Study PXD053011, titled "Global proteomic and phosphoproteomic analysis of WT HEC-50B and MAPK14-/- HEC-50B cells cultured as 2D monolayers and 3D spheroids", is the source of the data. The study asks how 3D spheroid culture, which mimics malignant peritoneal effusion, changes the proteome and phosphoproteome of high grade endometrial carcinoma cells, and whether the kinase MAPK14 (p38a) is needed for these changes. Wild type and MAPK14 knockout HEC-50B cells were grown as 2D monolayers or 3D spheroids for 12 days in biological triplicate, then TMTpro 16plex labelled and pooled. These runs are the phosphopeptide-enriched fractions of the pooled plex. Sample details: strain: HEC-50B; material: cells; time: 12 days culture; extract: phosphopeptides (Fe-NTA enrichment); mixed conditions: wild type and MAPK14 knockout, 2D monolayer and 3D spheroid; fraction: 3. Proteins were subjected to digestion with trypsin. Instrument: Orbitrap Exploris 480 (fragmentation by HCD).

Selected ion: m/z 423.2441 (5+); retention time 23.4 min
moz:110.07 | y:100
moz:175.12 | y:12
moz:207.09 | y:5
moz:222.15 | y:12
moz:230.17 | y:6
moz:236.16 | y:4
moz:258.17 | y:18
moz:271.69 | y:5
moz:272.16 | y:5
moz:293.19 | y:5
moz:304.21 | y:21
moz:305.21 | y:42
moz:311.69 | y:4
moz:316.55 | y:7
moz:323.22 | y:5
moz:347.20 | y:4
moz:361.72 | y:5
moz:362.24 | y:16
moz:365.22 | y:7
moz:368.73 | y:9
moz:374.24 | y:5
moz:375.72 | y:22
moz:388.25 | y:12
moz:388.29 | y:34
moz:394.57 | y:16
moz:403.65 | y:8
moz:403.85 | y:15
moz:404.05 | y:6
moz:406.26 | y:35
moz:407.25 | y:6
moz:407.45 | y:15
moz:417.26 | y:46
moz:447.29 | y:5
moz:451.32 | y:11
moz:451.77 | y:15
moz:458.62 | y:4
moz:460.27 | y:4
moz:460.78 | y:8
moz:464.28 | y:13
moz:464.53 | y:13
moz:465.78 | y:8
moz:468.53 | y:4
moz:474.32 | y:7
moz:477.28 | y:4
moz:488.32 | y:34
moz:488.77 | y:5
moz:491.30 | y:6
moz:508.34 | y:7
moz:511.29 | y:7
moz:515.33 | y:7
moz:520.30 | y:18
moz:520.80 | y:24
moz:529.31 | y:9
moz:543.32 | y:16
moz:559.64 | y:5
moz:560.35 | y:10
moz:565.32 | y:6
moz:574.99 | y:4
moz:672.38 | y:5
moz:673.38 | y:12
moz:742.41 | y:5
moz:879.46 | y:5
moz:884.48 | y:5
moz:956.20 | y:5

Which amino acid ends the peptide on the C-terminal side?
R = arginine.

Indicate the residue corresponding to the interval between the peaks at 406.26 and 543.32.
A residue mass of 137.06, that of histidine (H), matches the observed gap of 137.06.

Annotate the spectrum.
mz,ion
175.12,y1 +R
304.21,y2++ +K[+304.2071]
368.73,y3++ +E
417.26,y4++ +P
406.26,b1 +[+304.2071]-T
543.32,b2 +H
272.16,b2++
488.32,b3++ +K[+304.2071]
451.77,y5-H3PO4++
520.30,y6-H3PO4++
515.33,a2
403.65,precursor-H3PO4^5
110.07,H immonium
305.21,tag ion
403.85,precursor-H3PO4^5 isotope
404.05,precursor-H3PO4^5 2nd isotope
520.80,y6-H3PO4++ isotope

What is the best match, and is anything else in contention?
- [+304.2071]-THK[+304.2071]HS[+79.9663]PEK[+304.2071]R, 99%

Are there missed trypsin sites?
2 in total, after K3 and K8.